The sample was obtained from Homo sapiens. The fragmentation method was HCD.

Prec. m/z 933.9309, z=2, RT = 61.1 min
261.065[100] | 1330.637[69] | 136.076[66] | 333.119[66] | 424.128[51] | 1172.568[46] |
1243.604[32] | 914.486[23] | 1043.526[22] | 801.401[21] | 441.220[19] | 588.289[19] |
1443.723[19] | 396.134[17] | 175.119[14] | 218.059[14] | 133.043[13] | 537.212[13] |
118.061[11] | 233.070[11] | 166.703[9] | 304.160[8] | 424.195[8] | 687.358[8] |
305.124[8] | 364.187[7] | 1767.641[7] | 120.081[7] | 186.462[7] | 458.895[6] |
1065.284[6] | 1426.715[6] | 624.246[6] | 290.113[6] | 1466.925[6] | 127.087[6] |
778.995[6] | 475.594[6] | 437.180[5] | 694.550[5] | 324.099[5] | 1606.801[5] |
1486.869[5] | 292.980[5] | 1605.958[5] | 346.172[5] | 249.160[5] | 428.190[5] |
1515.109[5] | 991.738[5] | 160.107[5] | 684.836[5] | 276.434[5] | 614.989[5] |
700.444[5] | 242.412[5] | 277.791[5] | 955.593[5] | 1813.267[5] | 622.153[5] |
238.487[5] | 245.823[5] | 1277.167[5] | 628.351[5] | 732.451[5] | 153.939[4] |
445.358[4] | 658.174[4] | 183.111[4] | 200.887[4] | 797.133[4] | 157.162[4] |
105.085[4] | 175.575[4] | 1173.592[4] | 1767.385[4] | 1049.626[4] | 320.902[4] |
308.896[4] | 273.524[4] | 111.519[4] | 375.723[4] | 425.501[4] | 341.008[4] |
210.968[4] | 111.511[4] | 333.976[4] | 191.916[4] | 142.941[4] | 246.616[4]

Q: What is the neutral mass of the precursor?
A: 1865.847 Da, i.e. (m/z − 1.00728) × 2.

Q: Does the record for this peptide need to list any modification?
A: The answer is yes: carbamylation on the N-terminus and carbamidomethylation on C2.

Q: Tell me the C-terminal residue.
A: Arginine, written R.

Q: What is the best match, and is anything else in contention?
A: [Carbamyl]-GC[Carbamidomethyl]YLSAEELNVFHER 99%

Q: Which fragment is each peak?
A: 120.081 = imm F | 133.043 = imm C(cam) | 136.076 = imm Y | 175.119 = y1 | 233.070 = a2 | 261.065 = b2 | 304.160 = y2 | 324.099 = int(C[Carbamidomethyl]Y) | 364.187 = int(YLS) | 396.134 = a3 | 424.128 = b3 | 424.195 = y3-NH3 | 441.220 = y3 | 537.212 = b4 | 588.289 = y4 | 624.246 = b5 | 687.358 = y5 | 801.401 = y6 | 914.486 = y7 | 1043.526 = y8 | 1172.568 = y9 | 1243.604 = y10 | 1330.637 = y11 | 1443.723 = y12